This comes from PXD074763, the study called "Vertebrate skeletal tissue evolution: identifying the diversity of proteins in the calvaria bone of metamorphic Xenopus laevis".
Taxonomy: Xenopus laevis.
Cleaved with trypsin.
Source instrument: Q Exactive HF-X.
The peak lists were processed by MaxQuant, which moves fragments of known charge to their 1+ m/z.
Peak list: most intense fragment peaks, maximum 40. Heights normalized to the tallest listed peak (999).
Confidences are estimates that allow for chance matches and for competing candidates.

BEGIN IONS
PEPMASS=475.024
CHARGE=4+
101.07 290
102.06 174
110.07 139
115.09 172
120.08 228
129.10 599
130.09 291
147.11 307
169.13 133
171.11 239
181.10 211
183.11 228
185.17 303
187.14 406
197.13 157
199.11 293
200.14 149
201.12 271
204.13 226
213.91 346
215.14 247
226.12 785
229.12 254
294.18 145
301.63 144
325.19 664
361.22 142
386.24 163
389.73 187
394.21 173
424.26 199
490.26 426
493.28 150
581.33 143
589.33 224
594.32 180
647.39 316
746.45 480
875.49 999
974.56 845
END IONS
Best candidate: VPQVSTPTLVEVSRSLGK, 0.99
Bond coverage: 9 of 17; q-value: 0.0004; Organism: Bos taurus; Residues whose order the peaks leave open: V1-P2, S5-L9, S13-L16
Assigned peaks:
875.49  y8
974.56  y9
226.12  internal PQ
325.19  b3
129.10  y1-H2O
746.45  y7
187.14  internal TL-CO
647.39  y6
147.11  y1
199.11  internal TP
130.09  y1-NH3
101.07  imm Q
201.12  internal SL
229.12  internal VE
215.14  internal TL
171.11  internal LG
183.11  internal SL-H2O
204.13  y2
181.10  internal TP-H2O
424.26  b4
594.32  b6-H2O
102.06  imm E
386.24  y4-H2O
197.13  b2
493.28  b5-H2O
169.13  a2